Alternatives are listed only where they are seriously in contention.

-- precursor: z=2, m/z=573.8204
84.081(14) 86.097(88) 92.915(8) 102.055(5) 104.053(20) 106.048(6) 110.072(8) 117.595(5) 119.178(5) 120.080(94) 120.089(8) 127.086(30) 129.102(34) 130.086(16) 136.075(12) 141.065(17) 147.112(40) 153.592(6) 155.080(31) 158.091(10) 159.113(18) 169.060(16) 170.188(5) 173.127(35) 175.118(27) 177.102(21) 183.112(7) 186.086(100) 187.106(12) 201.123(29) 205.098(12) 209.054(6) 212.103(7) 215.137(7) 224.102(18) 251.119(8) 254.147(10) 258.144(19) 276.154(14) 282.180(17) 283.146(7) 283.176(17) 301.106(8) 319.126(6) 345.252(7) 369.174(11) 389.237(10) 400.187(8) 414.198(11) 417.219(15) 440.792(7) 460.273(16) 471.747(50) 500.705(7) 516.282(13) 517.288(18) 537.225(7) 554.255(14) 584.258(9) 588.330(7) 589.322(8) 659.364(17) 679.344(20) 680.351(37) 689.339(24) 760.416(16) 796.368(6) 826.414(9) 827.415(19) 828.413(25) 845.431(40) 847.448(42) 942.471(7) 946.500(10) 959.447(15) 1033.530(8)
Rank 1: LSVSTAQDVVK
Certainty: 99%
Other contenders: none close
Chemical formula: C49H87N13O18; Precursor error: -2.6 ppm; Share of listed intensity explained: 28%; Species: Nitrospira moscoviensis
Peak annotations:
  147.112 y1
  345.252 y3
  460.273 y4
  588.330 y5
  659.364 y6
  760.416 y7
  847.448 y8
  201.123 b2
  129.102 y1-H2O
  130.086 y1-NH3
  183.112 b2-H2O
  282.180 b3-H2O
  173.127 a2
  414.198 internal AQDV
  84.081 immonium K-NH3
  86.097 immonium L/I

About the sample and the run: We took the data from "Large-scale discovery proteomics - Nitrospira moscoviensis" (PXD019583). The sample was prepared from Nitrospira moscoviensis. Sample conditions: run type: fraction series; strain: M-1; genome: NZ_CP011801.1; material: cells; medium: NOB mineral salts medium with nitrite; setting: membrane bioreactor, steady state; extract: soluble protein fraction, high pH reversed-phase fractionated; fraction: high pH fraction 8. For digestion, trypsin was used. MS instrument: Q Exactive.